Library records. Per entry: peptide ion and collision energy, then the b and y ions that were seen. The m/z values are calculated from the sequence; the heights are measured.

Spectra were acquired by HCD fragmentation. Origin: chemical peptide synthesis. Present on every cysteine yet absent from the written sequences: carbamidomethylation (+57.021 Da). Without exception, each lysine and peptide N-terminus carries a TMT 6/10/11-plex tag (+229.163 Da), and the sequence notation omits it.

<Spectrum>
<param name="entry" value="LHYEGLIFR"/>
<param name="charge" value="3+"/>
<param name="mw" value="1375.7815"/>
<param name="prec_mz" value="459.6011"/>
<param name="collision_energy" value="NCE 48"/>
<peaks>
  <Peak mz="175.119" intensity="28" annotation="y1+"/>
  <Peak mz="240.660" intensity="6" annotation="b2++"/>
  <Peak mz="322.187" intensity="13" annotation="y2+"/>
  <Peak mz="343.254" intensity="100" annotation="b1+"/>
  <Peak mz="386.713" intensity="1" annotation="b4++"/>
  <Peak mz="415.224" intensity="1" annotation="b5++"/>
  <Peak mz="435.271" intensity="7" annotation="y3+"/>
  <Peak mz="480.313" intensity="41" annotation="b2+"/>
  <Peak mz="548.355" intensity="2" annotation="y4+"/>
  <Peak mz="605.377" intensity="11" annotation="y5+"/>
  <Peak mz="643.377" intensity="1" annotation="b3+"/>
  <Peak mz="734.420" intensity="5" annotation="y6+"/>
  <Peak mz="772.419" intensity="1" annotation="b4+"/>
  <Peak mz="829.441" intensity="1" annotation="b5+"/>
  <Peak mz="897.483" intensity="2" annotation="y7+"/>
</peaks>
</Spectrum>

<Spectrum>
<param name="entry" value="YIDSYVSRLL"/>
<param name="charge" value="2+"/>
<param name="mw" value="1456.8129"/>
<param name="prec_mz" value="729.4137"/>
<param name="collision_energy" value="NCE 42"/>
<peaks>
  <Peak mz="132.102" intensity="5" annotation="y1+"/>
  <Peak mz="245.186" intensity="18" annotation="y2+"/>
  <Peak mz="393.234" intensity="96" annotation="b1+"/>
  <Peak mz="401.287" intensity="13" annotation="y3+"/>
  <Peak mz="488.319" intensity="18" annotation="y4+"/>
  <Peak mz="506.318" intensity="26" annotation="b2+"/>
  <Peak mz="587.388" intensity="8" annotation="y5+"/>
  <Peak mz="607.324" intensity="25" annotation="b8++"/>
  <Peak mz="621.345" intensity="98" annotation="b3+"/>
  <Peak mz="663.866" intensity="4" annotation="b9++"/>
  <Peak mz="708.377" intensity="86" annotation="b4+"/>
  <Peak mz="750.451" intensity="9" annotation="y6+"/>
  <Peak mz="837.483" intensity="100" annotation="y7+"/>
  <Peak mz="871.440" intensity="66" annotation="b5+"/>
  <Peak mz="952.510" intensity="24" annotation="y8+"/>
  <Peak mz="970.508" intensity="19" annotation="b6+"/>
  <Peak mz="1057.540" intensity="9" annotation="b7+"/>
  <Peak mz="1065.594" intensity="16" annotation="y9+"/>
</peaks>
</Spectrum>

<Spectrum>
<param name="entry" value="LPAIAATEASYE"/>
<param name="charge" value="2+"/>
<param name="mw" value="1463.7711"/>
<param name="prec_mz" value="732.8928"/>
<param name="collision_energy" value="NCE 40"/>
<peaks>
  <Peak mz="148.060" intensity="12" annotation="y1+"/>
  <Peak mz="311.124" intensity="22" annotation="y2+"/>
  <Peak mz="343.254" intensity="62" annotation="b1+"/>
  <Peak mz="440.307" intensity="4" annotation="b2+"/>
  <Peak mz="511.344" intensity="56" annotation="b3+"/>
  <Peak mz="624.428" intensity="100" annotation="b4+"/>
  <Peak mz="695.465" intensity="63" annotation="b5+"/>
  <Peak mz="766.502" intensity="33" annotation="b6+"/>
  <Peak mz="867.550" intensity="9" annotation="b7+"/>
  <Peak mz="996.593" intensity="6" annotation="b8+"/>
  <Peak mz="1067.630" intensity="2" annotation="b9+"/>
</peaks>
</Spectrum>

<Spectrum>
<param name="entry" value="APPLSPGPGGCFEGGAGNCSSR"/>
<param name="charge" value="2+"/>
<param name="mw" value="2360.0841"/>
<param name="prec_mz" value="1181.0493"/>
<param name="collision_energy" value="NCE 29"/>
<peaks>
  <Peak mz="175.119" intensity="2" annotation="y1+"/>
  <Peak mz="262.151" intensity="1" annotation="y2+"/>
  <Peak mz="301.207" intensity="30" annotation="b1+"/>
  <Peak mz="398.260" intensity="4" annotation="b2+"/>
  <Peak mz="608.397" intensity="8" annotation="b4+"/>
  <Peak mz="680.278" intensity="2" annotation="y6+"/>
  <Peak mz="695.429" intensity="19" annotation="b5+"/>
  <Peak mz="756.801" intensity="1" annotation="y15++"/>
  <Peak mz="833.839" intensity="9" annotation="y17++"/>
  <Peak mz="849.503" intensity="2" annotation="b7+"/>
  <Peak mz="865.358" intensity="9" annotation="y9+"/>
  <Peak mz="877.354" intensity="2" annotation="y18++"/>
  <Peak mz="982.423" intensity="3" annotation="y20++"/>
  <Peak mz="1030.949" intensity="100" annotation="y21++"/>
  <Peak mz="1141.469" intensity="1" annotation="y11+"/>
  <Peak mz="1301.500" intensity="1" annotation="y12+"/>
  <Peak mz="1358.521" intensity="1" annotation="y13+"/>
  <Peak mz="1496.740" intensity="2" annotation="b13+"/>
  <Peak mz="1512.595" intensity="3" annotation="y15+"/>
  <Peak mz="1569.617" intensity="3" annotation="y16+"/>
  <Peak mz="1666.670" intensity="21" annotation="y17+"/>
  <Peak mz="1753.702" intensity="7" annotation="y18+"/>
  <Peak mz="1963.839" intensity="3" annotation="y20+"/>
</peaks>
</Spectrum>

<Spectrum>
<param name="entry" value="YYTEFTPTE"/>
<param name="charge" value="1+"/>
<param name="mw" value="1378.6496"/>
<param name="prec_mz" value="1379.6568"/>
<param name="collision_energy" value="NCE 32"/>
<peaks>
  <Peak mz="249.108" intensity="2" annotation="y2+"/>
  <Peak mz="346.161" intensity="9" annotation="y3+"/>
  <Peak mz="393.234" intensity="30" annotation="b1+"/>
  <Peak mz="447.209" intensity="3" annotation="y4+"/>
  <Peak mz="556.297" intensity="31" annotation="b2+"/>
  <Peak mz="657.345" intensity="27" annotation="b3+"/>
  <Peak mz="786.387" intensity="100" annotation="b4+"/>
  <Peak mz="933.456" intensity="91" annotation="b5+"/>
  <Peak mz="1034.503" intensity="70" annotation="b6+"/>
  <Peak mz="1131.556" intensity="1" annotation="b7+"/>
  <Peak mz="1232.604" intensity="4" annotation="b8+"/>
</peaks>
</Spectrum>

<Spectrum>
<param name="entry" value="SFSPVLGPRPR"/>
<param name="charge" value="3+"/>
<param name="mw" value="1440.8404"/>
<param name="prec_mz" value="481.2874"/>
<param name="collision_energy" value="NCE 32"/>
<peaks>
  <Peak mz="175.119" intensity="26" annotation="y1+"/>
  <Peak mz="263.166" intensity="11" annotation="y4++"/>
  <Peak mz="272.172" intensity="9" annotation="y2+"/>
  <Peak mz="291.677" intensity="12" annotation="y5++"/>
  <Peak mz="317.202" intensity="6" annotation="b1+"/>
  <Peak mz="348.219" intensity="8" annotation="y6++"/>
  <Peak mz="446.280" intensity="14" annotation="y8++"/>
  <Peak mz="464.271" intensity="12" annotation="b2+"/>
  <Peak mz="489.796" intensity="7" annotation="y9++"/>
  <Peak mz="525.326" intensity="4" annotation="y4+"/>
  <Peak mz="551.303" intensity="100" annotation="b3+"/>
  <Peak mz="563.330" intensity="12" annotation="y10++"/>
  <Peak mz="582.347" intensity="23" annotation="y5+"/>
  <Peak mz="634.372" intensity="14" annotation="b10++"/>
  <Peak mz="695.431" intensity="20" annotation="y6+"/>
  <Peak mz="747.424" intensity="62" annotation="b5+"/>
  <Peak mz="860.508" intensity="5" annotation="b6+"/>
</peaks>
</Spectrum>

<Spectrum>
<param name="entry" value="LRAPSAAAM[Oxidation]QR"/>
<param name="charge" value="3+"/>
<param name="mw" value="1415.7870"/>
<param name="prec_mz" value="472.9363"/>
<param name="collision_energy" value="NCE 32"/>
<peaks>
  <Peak mz="175.119" intensity="66" annotation="y1+"/>
  <Peak mz="250.181" intensity="55" annotation="b2++"/>
  <Peak mz="261.129" intensity="4" annotation="y4++"/>
  <Peak mz="285.700" intensity="28" annotation="b3++"/>
  <Peak mz="296.647" intensity="4" annotation="y5++"/>
  <Peak mz="303.178" intensity="30" annotation="y2+"/>
  <Peak mz="334.226" intensity="3" annotation="b4++"/>
  <Peak mz="343.254" intensity="7" annotation="b1+"/>
  <Peak mz="377.742" intensity="16" annotation="b5++"/>
  <Peak mz="413.261" intensity="18" annotation="b6++"/>
  <Peak mz="424.208" intensity="7" annotation="y8++"/>
  <Peak mz="448.779" intensity="45" annotation="b7++"/>
  <Peak mz="450.213" intensity="8" annotation="y3+"/>
  <Peak mz="484.298" intensity="100" annotation="b8++"/>
  <Peak mz="499.355" intensity="3" annotation="b2+"/>
  <Peak mz="521.250" intensity="21" annotation="y4+"/>
  <Peak mz="557.816" intensity="40" annotation="b9++"/>
  <Peak mz="592.287" intensity="32" annotation="y5+"/>
  <Peak mz="621.845" intensity="19" annotation="b10++"/>
  <Peak mz="663.324" intensity="20" annotation="y6+"/>
  <Peak mz="750.356" intensity="21" annotation="y7+"/>
  <Peak mz="825.514" intensity="3" annotation="b6+"/>
  <Peak mz="847.409" intensity="17" annotation="y8+"/>
  <Peak mz="896.552" intensity="4" annotation="b7+"/>
  <Peak mz="918.446" intensity="2" annotation="y9+"/>
  <Peak mz="967.589" intensity="7" annotation="b8+"/>
</peaks>
</Spectrum>

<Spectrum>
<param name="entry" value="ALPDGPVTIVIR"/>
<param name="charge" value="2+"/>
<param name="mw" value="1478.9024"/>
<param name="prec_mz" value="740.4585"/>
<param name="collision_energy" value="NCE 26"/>
<peaks>
  <Peak mz="175.119" intensity="24" annotation="y1+"/>
  <Peak mz="288.203" intensity="2" annotation="y2+"/>
  <Peak mz="301.207" intensity="52" annotation="b1+"/>
  <Peak mz="387.271" intensity="1" annotation="y3+"/>
  <Peak mz="414.291" intensity="100" annotation="b2+"/>
  <Peak mz="500.355" intensity="2" annotation="y4+"/>
  <Peak mz="533.816" intensity="4" annotation="y10++"/>
  <Peak mz="590.358" intensity="6" annotation="y11++"/>
  <Peak mz="601.403" intensity="2" annotation="y5+"/>
  <Peak mz="626.371" intensity="77" annotation="b4+"/>
  <Peak mz="683.393" intensity="6" annotation="b5+"/>
  <Peak mz="700.472" intensity="6" annotation="y6+"/>
</peaks>
</Spectrum>

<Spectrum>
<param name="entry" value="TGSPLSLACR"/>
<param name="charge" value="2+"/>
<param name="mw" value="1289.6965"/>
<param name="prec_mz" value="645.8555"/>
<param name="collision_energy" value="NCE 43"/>
<peaks>
  <Peak mz="175.119" intensity="88" annotation="y1+"/>
  <Peak mz="331.218" intensity="32" annotation="b1+"/>
  <Peak mz="335.150" intensity="17" annotation="y2+"/>
  <Peak mz="388.239" intensity="27" annotation="b2+"/>
  <Peak mz="406.187" intensity="18" annotation="y3+"/>
  <Peak mz="475.271" intensity="100" annotation="b3+"/>
  <Peak mz="519.271" intensity="12" annotation="y4+"/>
  <Peak mz="572.324" intensity="3" annotation="b4+"/>
  <Peak mz="606.303" intensity="15" annotation="y5+"/>
  <Peak mz="685.408" intensity="41" annotation="b5+"/>
  <Peak mz="719.387" intensity="5" annotation="y6+"/>
  <Peak mz="772.440" intensity="62" annotation="b6+"/>
  <Peak mz="816.440" intensity="27" annotation="y7+"/>
  <Peak mz="885.524" intensity="12" annotation="b7+"/>
  <Peak mz="903.472" intensity="6" annotation="y8+"/>
  <Peak mz="956.561" intensity="7" annotation="b8+"/>
  <Peak mz="960.493" intensity="22" annotation="y9+"/>
</peaks>
</Spectrum>

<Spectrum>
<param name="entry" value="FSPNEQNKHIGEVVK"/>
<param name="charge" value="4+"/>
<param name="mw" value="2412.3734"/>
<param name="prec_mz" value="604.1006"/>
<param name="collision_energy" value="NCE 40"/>
<peaks>
  <Peak mz="376.276" intensity="71" annotation="y1+"/>
  <Peak mz="377.239" intensity="19" annotation="b1+"/>
  <Peak mz="464.271" intensity="68" annotation="b2+"/>
  <Peak mz="475.344" intensity="50" annotation="y2+"/>
  <Peak mz="505.813" intensity="3" annotation="y7++"/>
  <Peak mz="514.281" intensity="20" annotation="b9+++"/>
  <Peak mz="551.975" intensity="3" annotation="b10+++"/>
  <Peak mz="570.982" intensity="7" annotation="b11+++"/>
  <Peak mz="574.413" intensity="24" annotation="y3+"/>
  <Peak mz="613.997" intensity="9" annotation="b12+++"/>
  <Peak mz="647.019" intensity="2" annotation="b13+++"/>
  <Peak mz="675.366" intensity="42" annotation="b4+"/>
  <Peak mz="684.442" intensity="4" annotation="y8++"/>
  <Peak mz="702.388" intensity="68" annotation="b8++"/>
  <Peak mz="741.464" intensity="6" annotation="y9++"/>
  <Peak mz="760.477" intensity="100" annotation="y5+"/>
  <Peak mz="770.917" intensity="16" annotation="b9++"/>
  <Peak mz="804.409" intensity="28" annotation="b5+"/>
  <Peak mz="827.459" intensity="20" annotation="b10++"/>
  <Peak mz="873.561" intensity="23" annotation="y6+"/>
  <Peak mz="920.491" intensity="4" annotation="b12++"/>
  <Peak mz="932.468" intensity="9" annotation="b6+"/>
  <Peak mz="975.562" intensity="3" annotation="y13++"/>
  <Peak mz="1010.620" intensity="7" annotation="y7+"/>
  <Peak mz="1046.510" intensity="8" annotation="b7+"/>
</peaks>
</Spectrum>

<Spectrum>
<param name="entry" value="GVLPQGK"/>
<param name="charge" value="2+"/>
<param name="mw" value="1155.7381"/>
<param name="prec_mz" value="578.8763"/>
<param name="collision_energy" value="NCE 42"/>
<peaks>
  <Peak mz="287.192" intensity="34" annotation="b1+"/>
  <Peak mz="329.708" intensity="5" annotation="y4++"/>
  <Peak mz="376.276" intensity="18" annotation="y1+"/>
  <Peak mz="386.260" intensity="93" annotation="b2+"/>
  <Peak mz="433.297" intensity="30" annotation="y2+"/>
  <Peak mz="499.344" intensity="64" annotation="b3+"/>
  <Peak mz="561.356" intensity="12" annotation="y3+"/>
  <Peak mz="596.397" intensity="2" annotation="b4+"/>
  <Peak mz="658.409" intensity="100" annotation="y4+"/>
  <Peak mz="724.456" intensity="5" annotation="b5+"/>
  <Peak mz="771.493" intensity="17" annotation="y5+"/>
  <Peak mz="781.477" intensity="2" annotation="b6+"/>
  <Peak mz="870.561" intensity="1" annotation="y6+"/>
</peaks>
</Spectrum>

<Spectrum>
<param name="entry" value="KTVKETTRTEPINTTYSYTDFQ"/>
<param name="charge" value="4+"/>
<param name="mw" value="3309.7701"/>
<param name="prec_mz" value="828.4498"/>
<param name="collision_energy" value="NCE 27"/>
<peaks>
  <Peak mz="147.076" intensity="40" annotation="y1+"/>
  <Peak mz="294.145" intensity="28" annotation="y2+"/>
  <Peak mz="409.172" intensity="3" annotation="y3+"/>
  <Peak mz="510.219" intensity="3" annotation="y4+"/>
  <Peak mz="621.382" intensity="2" annotation="b10+++"/>
  <Peak mz="673.283" intensity="1" annotation="y5+"/>
  <Peak mz="691.428" intensity="2" annotation="b12+++"/>
  <Peak mz="729.442" intensity="3" annotation="b13+++"/>
  <Peak mz="763.124" intensity="6" annotation="b14+++"/>
  <Peak mz="796.807" intensity="17" annotation="b15+++"/>
  <Peak mz="851.161" intensity="18" annotation="b16+++"/>
  <Peak mz="880.172" intensity="30" annotation="b17+++"/>
  <Peak mz="931.569" intensity="2" annotation="b10++"/>
  <Peak mz="934.527" intensity="11" annotation="b18+++"/>
  <Peak mz="968.209" intensity="15" annotation="b19+++"/>
  <Peak mz="1006.551" intensity="100" annotation="b20+++"/>
  <Peak mz="1055.574" intensity="18" annotation="b21+++"/>
  <Peak mz="1194.707" intensity="1" annotation="b15++"/>
</peaks>
</Spectrum>

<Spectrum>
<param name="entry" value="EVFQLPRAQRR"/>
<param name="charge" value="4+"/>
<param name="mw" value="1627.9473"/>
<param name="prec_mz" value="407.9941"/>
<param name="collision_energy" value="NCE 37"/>
<peaks>
  <Peak mz="175.119" intensity="49" annotation="y1+"/>
  <Peak mz="261.828" intensity="3" annotation="y6+++"/>
  <Peak mz="265.662" intensity="2" annotation="y4++"/>
  <Peak mz="299.523" intensity="2" annotation="y7+++"/>
  <Peak mz="331.220" intensity="24" annotation="y2+"/>
  <Peak mz="359.213" intensity="100" annotation="b1+"/>
  <Peak mz="391.232" intensity="1" annotation="y9+++"/>
  <Peak mz="392.238" intensity="15" annotation="y6++"/>
  <Peak mz="448.780" intensity="11" annotation="y7++"/>
  <Peak mz="458.281" intensity="93" annotation="b2+"/>
  <Peak mz="459.279" intensity="17" annotation="y3+"/>
  <Peak mz="512.810" intensity="8" annotation="y8++"/>
  <Peak mz="530.316" intensity="4" annotation="y4+"/>
  <Peak mz="550.327" intensity="4" annotation="b7++"/>
  <Peak mz="586.344" intensity="10" annotation="y9++"/>
  <Peak mz="605.350" intensity="39" annotation="b3+"/>
  <Peak mz="635.878" intensity="5" annotation="y10++"/>
  <Peak mz="733.408" intensity="14" annotation="b4+"/>
</peaks>
</Spectrum>